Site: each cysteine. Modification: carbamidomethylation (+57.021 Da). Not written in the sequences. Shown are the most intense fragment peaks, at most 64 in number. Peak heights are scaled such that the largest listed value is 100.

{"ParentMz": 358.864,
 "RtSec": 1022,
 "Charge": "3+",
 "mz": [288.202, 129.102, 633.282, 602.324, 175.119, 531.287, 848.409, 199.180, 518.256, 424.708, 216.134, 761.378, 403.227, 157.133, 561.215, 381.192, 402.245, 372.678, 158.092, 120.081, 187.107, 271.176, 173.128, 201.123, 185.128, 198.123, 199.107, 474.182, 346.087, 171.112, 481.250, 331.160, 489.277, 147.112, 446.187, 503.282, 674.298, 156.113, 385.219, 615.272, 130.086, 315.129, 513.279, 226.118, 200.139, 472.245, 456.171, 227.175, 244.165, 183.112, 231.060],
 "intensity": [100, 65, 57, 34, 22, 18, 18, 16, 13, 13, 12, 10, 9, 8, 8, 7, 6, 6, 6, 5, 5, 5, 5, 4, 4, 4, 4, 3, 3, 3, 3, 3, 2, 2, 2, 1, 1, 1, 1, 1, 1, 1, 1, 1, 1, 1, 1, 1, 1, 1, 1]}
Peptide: IISKDDDLR
Conf.: firm, 99%
Mods: none
Monoisotopic mass: 1073.5717 Da
Bond coverage: 8 of 8
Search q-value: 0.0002
Protein match: Nucleoporin NUP82 (NUP82, P40368)
Location: 570-578
Species: Saccharomyces cerevisiae
Neutral mass: 1073.570 Da
What each peak is: 288.202 y2, 633.282 y5, 175.119 y1, 848.409 y7, 199.180 a2, 518.256 y4, 424.708 y7++, 216.134 int. SK, 761.378 y6, 403.227 y3, 381.192 y6++, 372.678 y6-NH3++, 158.092 y1-NH3, 271.176 y2-NH3, 173.128 int. IS-CO, 201.123 int. IS, 198.123 int. SK-H2O, 474.182 int. KDDD, 346.087 int. DDD, 481.250 y8++, 331.160 int. SKD, 446.187 int. SKDD, 385.219 y3-H2O, 615.272 y5-H2O, 472.245 y8-H2O++, 227.175 b2, 183.112 int. IS-H2O, 231.060 int. DD

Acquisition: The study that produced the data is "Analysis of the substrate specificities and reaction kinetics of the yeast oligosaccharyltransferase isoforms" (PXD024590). The sample comes from Saccharomyces cerevisiae. Conditions of this sample: strain: BY4742 derivative; material: purified oligosaccharyltransferase complex; genotype: OST3 complex only (ost6 deletion, OST3 overexpression, OST4-1D4 tag); extract: tryptic peptides, EndoH deglycosylated. The protein sample was treated with trypsin for digestion. MS instrument: Q Exactive | fragmentation: HCD.